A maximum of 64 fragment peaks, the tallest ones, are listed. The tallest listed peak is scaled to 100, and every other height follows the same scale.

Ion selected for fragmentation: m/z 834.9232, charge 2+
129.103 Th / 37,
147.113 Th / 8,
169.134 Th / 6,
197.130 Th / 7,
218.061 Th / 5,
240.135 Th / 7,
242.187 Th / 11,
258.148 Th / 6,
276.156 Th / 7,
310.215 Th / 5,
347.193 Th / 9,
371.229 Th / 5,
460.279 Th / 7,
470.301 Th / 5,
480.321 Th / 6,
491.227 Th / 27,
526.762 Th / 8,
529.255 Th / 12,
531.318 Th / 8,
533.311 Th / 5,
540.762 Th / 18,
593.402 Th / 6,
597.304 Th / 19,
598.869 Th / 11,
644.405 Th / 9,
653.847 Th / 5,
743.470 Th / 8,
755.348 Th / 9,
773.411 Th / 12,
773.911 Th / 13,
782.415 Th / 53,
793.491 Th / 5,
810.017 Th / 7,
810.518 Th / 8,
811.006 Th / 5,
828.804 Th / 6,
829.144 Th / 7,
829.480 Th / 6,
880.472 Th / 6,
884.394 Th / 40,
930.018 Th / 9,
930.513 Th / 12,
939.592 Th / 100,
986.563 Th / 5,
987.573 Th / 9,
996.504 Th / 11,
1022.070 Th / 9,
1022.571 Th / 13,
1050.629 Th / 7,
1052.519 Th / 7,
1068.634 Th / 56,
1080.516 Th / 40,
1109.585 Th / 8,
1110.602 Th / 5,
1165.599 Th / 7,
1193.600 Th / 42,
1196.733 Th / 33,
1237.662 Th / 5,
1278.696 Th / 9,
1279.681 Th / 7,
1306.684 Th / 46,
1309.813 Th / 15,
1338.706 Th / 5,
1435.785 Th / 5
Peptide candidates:
#1 GC[+57.0215]LTQLYHNIFFR 0.55
#2 other 0.45
What each peak is:
129.103 Th / 37 "?",
147.113 Th / 8 "?",
169.134 Th / 6 "?",
197.130 Th / 7 "?",
218.061 Th / 5 "b2",
240.135 Th / 7 "?",
242.187 Th / 11 "?",
258.148 Th / 6 "?",
276.156 Th / 7 "?",
310.215 Th / 5 "?",
347.193 Th / 9 "?",
371.229 Th / 5 "?",
460.279 Th / 7 "?",
470.301 Th / 5 "?",
480.321 Th / 6 "?",
491.227 Th / 27 "?",
526.762 Th / 8 "?",
529.255 Th / 12 "?",
531.318 Th / 8 "?",
533.311 Th / 5 "?",
540.762 Th / 18 "?",
593.402 Th / 6 "?",
597.304 Th / 19 "?",
598.869 Th / 11 "?",
644.405 Th / 9 "?",
653.847 Th / 5 "?",
743.470 Th / 8 "?",
755.348 Th / 9 "?",
773.411 Th / 12 "?",
773.911 Th / 13 "?",
782.415 Th / 53 "?",
793.491 Th / 5 "?",
810.017 Th / 7 "?",
810.518 Th / 8 "?",
811.006 Th / 5 "?",
828.804 Th / 6 "?",
829.144 Th / 7 "?",
829.480 Th / 6 "?",
880.472 Th / 6 "?",
884.394 Th / 40 "?",
930.018 Th / 9 "?",
930.513 Th / 12 "?",
939.592 Th / 100 "?",
986.563 Th / 5 "?",
987.573 Th / 9 "?",
996.504 Th / 11 "y7",
1022.070 Th / 9 "?",
1022.571 Th / 13 "?",
1050.629 Th / 7 "?",
1052.519 Th / 7 "?",
1068.634 Th / 56 "?",
1080.516 Th / 40 "?",
1109.585 Th / 8 "y8",
1110.602 Th / 5 "?",
1165.599 Th / 7 "?",
1193.600 Th / 42 "?",
1196.733 Th / 33 "?",
1237.662 Th / 5 "y9",
1278.696 Th / 9 "?",
1279.681 Th / 7 "?",
1306.684 Th / 46 "?",
1309.813 Th / 15 "?",
1338.706 Th / 5 "y10",
1435.785 Th / 5 "?"

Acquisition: Digest: trypsin. Acquired on Orbitrap Fusion Lumos with HCD.